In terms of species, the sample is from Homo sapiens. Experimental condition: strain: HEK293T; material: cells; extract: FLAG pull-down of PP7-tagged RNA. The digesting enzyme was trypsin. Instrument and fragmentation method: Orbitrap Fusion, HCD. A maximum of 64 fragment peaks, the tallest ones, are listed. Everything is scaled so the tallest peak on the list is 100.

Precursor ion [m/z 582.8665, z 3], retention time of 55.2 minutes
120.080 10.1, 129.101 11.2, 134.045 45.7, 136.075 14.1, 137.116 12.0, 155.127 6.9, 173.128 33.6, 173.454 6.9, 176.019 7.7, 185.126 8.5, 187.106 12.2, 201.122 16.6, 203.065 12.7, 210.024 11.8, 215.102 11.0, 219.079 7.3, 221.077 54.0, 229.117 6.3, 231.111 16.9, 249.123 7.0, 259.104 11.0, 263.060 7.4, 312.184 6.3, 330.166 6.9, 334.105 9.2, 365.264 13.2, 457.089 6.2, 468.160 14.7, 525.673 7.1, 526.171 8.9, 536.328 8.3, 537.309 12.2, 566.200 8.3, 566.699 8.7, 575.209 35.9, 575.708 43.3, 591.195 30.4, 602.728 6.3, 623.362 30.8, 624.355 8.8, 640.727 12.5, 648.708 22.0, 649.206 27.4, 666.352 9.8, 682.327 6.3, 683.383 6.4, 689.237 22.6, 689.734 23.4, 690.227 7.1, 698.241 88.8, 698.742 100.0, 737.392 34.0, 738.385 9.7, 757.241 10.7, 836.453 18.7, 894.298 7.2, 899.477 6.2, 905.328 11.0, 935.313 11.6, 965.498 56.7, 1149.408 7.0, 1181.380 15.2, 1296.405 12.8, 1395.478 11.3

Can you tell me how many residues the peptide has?
Length: 15 residues.

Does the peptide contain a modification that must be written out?
Affirmative: deamidation on N2.

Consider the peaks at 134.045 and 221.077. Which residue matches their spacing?
The separation is 87.032, consistent with serine (S) at residue mass 87.032.

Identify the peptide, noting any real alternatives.
VN(+0.98)GDDHHEEDMDMSD
Probability: 98%

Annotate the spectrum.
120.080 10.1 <unknown>, 129.101 11.2 <unknown>, 134.045 45.7 <y1>, 136.075 14.1 <unknown>, 137.116 12.0 <unknown>, 155.127 6.9 <unknown>, 173.128 33.6 <unknown>, 173.454 6.9 <unknown>, 176.019 7.7 <unknown>, 185.126 8.5 <unknown>, 187.106 12.2 <a2>, 201.122 16.6 <unknown>, 203.065 12.7 <y2-H2O>, 210.024 11.8 <unknown>, 215.102 11.0 <b2>, 219.079 7.3 <unknown>, 221.077 54.0 <y2>, 229.117 6.3 <unknown>, 231.111 16.9 <unknown>, 249.123 7.0 <unknown>, 259.104 11.0 <unknown>, 263.060 7.4 <unknown>, 312.184 6.3 <unknown>, 330.166 6.9 <unknown>, 334.105 9.2 <y3-H2O>, 365.264 13.2 <unknown>, 457.089 6.2 <unknown>, 468.160 14.7 <unknown>, 525.673 7.1 <unknown>, 526.171 8.9 <unknown>, 536.328 8.3 <unknown>, 537.309 12.2 <unknown>, 566.200 8.3 <b10-H2O^2>, 566.699 8.7 <b10-NH3^2>, 575.209 35.9 <b10^2>, 575.708 43.3 <b10^2 13C>, 591.195 30.4 <unknown>, 602.728 6.3 <unknown>, 623.362 30.8 <unknown>, 624.355 8.8 <unknown>, 640.727 12.5 <b11^2>, 648.708 22.0 <unknown>, 649.206 27.4 <unknown>, 666.352 9.8 <unknown>, 682.327 6.3 <unknown>, 683.383 6.4 <unknown>, 689.237 22.6 <b12-H2O^2>, 689.734 23.4 <b12-NH3^2>, 690.227 7.1 <unknown>, 698.241 88.8 <b12^2>, 698.742 100.0 <b12^2 13C>, 737.392 34.0 <unknown>, 738.385 9.7 <unknown>, 757.241 10.7 <unknown>, 836.453 18.7 <unknown>, 894.298 7.2 <unknown>, 899.477 6.2 <unknown>, 905.328 11.0 <unknown>, 935.313 11.6 <unknown>, 965.498 56.7 <unknown>, 1149.408 7.0 <b10>, 1181.380 15.2 <unknown>, 1296.405 12.8 <unknown>, 1395.478 11.3 <b12>

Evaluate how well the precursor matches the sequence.
The calculated m/z is 582.8666, so the error is -0.3 ppm.

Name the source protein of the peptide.
Serine/arginine-rich splicing factor 11 (SRSF11, Q05519), residues 470 to 484.

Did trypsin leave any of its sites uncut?
Count: 0.

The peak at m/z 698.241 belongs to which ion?
The annotation at m/z 698.241 is b12^2, which stands for the first 12 residues (VNGDDHHEEDMD), charge 2+.